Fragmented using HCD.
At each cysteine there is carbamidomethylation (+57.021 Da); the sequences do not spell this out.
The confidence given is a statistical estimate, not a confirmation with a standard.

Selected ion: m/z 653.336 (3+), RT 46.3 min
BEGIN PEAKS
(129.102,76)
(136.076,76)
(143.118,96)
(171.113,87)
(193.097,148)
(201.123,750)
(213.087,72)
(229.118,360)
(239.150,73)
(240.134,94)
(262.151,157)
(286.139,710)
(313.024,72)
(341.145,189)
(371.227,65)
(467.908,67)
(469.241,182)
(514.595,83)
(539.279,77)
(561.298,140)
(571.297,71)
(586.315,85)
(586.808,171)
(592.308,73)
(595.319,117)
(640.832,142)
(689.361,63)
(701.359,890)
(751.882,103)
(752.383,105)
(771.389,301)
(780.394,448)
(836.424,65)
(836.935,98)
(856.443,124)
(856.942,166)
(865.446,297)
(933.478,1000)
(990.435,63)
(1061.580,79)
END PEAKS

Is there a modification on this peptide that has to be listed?
No modification to report.

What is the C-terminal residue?
Arginine, i.e. R.

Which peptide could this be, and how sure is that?
DLGLGTPDQKPFQGLESR
How sure: 99%

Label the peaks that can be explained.
y2 at 262.151, y5 at 561.298, y6 at 689.361, y7 at 836.424, y8 at 933.478, y9 at 1061.580, y10(2+) at 595.319, y12(2+) at 701.359, y13(2+) at 751.882, y14(2+) at 780.394, y15(2+) at 836.935, y16(2+) at 865.446, b2 at 229.118, b3 at 286.139, y10-18(2+) at 586.315, y10-17(2+) at 586.808, y14-18(2+) at 771.389, y16-18(2+) at 856.443, b6-18 at 539.279, a2 at 201.123, int(LG-28) at 143.118, int(LG) at 171.113, int(PD) at 213.087, int(PDQ) at 341.145, int(PDQK) at 469.241, y13(2+) iso1 at 752.383, y16-18(2+) iso1 at 856.942

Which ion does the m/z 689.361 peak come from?
That's y6 at m/z 689.361, in other words the last 6 residues (QGLESR), charge 1+.